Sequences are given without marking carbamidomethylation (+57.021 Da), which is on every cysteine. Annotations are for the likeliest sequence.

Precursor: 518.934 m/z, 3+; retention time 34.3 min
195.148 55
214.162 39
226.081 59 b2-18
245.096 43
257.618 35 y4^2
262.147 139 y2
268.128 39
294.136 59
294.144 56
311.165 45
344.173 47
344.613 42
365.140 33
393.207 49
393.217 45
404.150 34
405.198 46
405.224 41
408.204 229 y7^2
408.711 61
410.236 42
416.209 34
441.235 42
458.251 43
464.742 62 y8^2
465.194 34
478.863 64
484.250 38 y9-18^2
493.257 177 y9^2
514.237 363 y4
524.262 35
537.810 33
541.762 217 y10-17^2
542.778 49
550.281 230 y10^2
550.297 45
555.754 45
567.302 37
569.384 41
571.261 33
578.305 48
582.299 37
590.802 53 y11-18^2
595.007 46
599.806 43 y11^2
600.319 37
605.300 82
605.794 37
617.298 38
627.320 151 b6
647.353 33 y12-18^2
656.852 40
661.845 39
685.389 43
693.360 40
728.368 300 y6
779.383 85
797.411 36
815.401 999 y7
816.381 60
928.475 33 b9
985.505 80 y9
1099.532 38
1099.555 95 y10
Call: ENLVNGISTIHDSR
Estimated confidence: firm
Molecular formula: C64H107N21O24 | Matched intensity: 62% | Bonds covered: 9 of 13 | Measured neutral mass: 1553.780 Da | Stretches of unproven order: E1-L3, H11-D12, S13-R14

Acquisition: Sample organism: Candidatus Lokiarchaeum ossiferum. The proteins underwent trypsin digestion. The spectra were recorded on timsTOF HT.